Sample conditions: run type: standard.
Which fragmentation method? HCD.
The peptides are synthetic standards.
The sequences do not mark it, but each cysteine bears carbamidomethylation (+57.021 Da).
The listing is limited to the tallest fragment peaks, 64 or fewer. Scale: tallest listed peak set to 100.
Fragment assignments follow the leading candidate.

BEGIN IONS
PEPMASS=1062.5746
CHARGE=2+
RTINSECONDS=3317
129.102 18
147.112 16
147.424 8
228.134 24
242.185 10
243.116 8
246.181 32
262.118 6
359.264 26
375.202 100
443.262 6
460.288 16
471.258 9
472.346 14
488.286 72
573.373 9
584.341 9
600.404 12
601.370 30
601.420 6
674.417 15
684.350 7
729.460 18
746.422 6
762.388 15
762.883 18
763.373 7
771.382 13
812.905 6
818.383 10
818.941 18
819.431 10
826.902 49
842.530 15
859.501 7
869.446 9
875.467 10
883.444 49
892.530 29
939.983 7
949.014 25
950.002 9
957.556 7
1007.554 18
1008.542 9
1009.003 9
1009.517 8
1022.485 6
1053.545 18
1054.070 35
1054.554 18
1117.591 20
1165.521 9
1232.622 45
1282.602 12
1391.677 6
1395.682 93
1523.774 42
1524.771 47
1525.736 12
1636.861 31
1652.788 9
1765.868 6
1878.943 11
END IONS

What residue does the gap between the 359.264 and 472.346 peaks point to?
Here the gap is 113.082, a match for leucine or isoleucine (L/I) with its residue mass of 113.084.

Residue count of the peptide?
A total of 17 residues.

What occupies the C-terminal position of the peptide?
Lysine, K.

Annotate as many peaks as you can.
147.112  y1
246.181  y2
359.264  y3
472.346  y4
600.404  y5
842.530  y7
957.556  y8
1117.591  y9
1232.622  y10
1523.774  y12
762.388  y12++
1636.861  y13
818.941  y13++
875.467  y14++
949.014  y15++
228.134  b2
375.202  b3
488.286  b4
601.370  b5
729.460  b6
892.530  b7
1007.554  b8
1282.602  b10
1395.682  b11
762.883  b12++
1652.788  b13
826.902  b13++
1765.868  b14
883.444  b14++
1878.943  b15
939.983  b15++
129.102  y1-H2O
471.258  b4-NH3
584.341  b5-NH3
818.383  b13-NH3++
460.288  a4
573.373  a5
1054.070  p-NH3++
242.185  LK internal
262.118  NF internal
1524.771  y12 M+1

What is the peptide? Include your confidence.
LNFILKYDCDLEQLIVK
Estimated probability: 99%